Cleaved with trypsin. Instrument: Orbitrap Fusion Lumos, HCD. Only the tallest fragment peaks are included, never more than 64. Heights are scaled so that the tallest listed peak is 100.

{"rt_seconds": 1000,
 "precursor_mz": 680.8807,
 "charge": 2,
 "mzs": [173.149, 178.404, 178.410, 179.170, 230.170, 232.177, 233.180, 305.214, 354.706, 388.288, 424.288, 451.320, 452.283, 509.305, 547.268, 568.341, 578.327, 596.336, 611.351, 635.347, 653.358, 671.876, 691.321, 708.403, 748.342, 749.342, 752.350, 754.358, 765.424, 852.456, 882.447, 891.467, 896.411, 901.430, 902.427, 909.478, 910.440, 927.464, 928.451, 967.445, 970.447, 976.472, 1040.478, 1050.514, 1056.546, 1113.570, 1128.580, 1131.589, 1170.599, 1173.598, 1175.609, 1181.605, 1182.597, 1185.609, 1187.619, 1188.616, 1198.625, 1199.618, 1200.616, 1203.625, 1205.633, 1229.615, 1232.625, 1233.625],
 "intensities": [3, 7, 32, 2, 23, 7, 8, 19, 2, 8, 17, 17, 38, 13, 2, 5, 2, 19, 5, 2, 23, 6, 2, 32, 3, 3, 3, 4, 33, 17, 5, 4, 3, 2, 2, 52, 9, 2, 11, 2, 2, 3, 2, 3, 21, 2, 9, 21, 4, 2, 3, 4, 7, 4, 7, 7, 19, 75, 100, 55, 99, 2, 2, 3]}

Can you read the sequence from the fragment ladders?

The neutral mass of the precursor (m/z 680.8807, 2+) is 1359.747 Da.

The y series is read from the C-terminus and starts from water plus a proton (19.018):
y1 451.320: +432.302 = K(+304.21)
y2 611.351: +160.031 = C(+57.02)
y3 708.403: +97.052 = P
y4 765.424: +57.021 = G
y5 852.456: +87.032 = S
y6 909.478: +57.022 = G
Step from the final y ion to the whole peptide (MH+): 451.28 = F with the terminal +304.21

b series, N-terminal residue first, counted from a proton (1.007):
b1 452.283: +451.276 = F with the terminal +304.21
b2 509.305: +57.022 = G
b3 596.336: +87.031 = S
b4 653.358: +57.022 = G
b6 910.440: +257.082 = a gap consistent with C(+57.02) + P, or E + Q
What remains between the final b ion and the whole peptide (MH+, less water)? 432.30 = K(+304.21)

(tmtpro)-FGSGPC(cam)K(tmtpro) matches; calculated mass 1359.747 Da.

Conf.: 0.99
Fragment annotation:
- 451.320: y1
- 611.351: y2
- 708.403: y3
- 765.424: y4
- 852.456: y5
- 909.478: y6
- 452.283: b1
- 509.305: b2
- 596.336: b3
- 653.358: b4
- 910.440: b6
- 891.467: y6-H2O
- 578.327: b3-H2O
- 635.347: b4-H2O
- 424.288: a1
- 568.341: a3
- 882.447: a6
- 671.876: precursor-H2O^2+
- 305.214: intact tag